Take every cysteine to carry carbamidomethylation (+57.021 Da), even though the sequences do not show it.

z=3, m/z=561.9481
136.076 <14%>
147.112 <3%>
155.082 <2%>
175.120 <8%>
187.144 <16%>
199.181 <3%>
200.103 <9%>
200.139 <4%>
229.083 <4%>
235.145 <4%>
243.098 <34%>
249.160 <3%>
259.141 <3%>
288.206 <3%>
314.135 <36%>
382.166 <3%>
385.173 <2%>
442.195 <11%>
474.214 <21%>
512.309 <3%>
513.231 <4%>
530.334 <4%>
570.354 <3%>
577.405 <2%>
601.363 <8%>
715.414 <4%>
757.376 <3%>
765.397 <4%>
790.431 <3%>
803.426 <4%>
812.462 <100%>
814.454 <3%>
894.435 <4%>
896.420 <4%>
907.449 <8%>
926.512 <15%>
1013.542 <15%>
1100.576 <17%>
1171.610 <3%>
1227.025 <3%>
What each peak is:
175.120 → y1
288.206 → y2
530.334 → y4
601.363 → y5
715.414 → y6
812.462 → y7
926.512 → y8
1013.542 → y9
1100.576 → y10
1171.610 → y11
243.098 → b2
314.135 → b3
385.173 → b4
442.195 → b5
513.231 → b6
200.103 → int(AAG)
Interpretation: [Acetyl]-AEAAGAASSNPNAEIIR (prob. 99%)
Mods: acetylation on the N-terminus; Molecular formula: C69H114N22O27; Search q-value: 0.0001; Residues whose order the peaks leave open: A1-E2, E14-I15

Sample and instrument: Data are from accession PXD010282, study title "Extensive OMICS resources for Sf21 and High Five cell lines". Organisms in this study: Spodoptera frugiperda and Trichoplusia ni. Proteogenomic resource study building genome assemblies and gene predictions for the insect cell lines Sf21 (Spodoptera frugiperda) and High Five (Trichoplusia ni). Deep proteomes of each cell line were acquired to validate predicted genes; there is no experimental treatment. The sample: strain: High Five; material: cells; extract: tryptic peptides, high pH reversed-phase prefractionated; method: MaxQuant Andromeda peak list, HCD FTMS. Cleaved with trypsin. Fragment peaks have been charge-reduced to 1+ wherever their charge could be determined.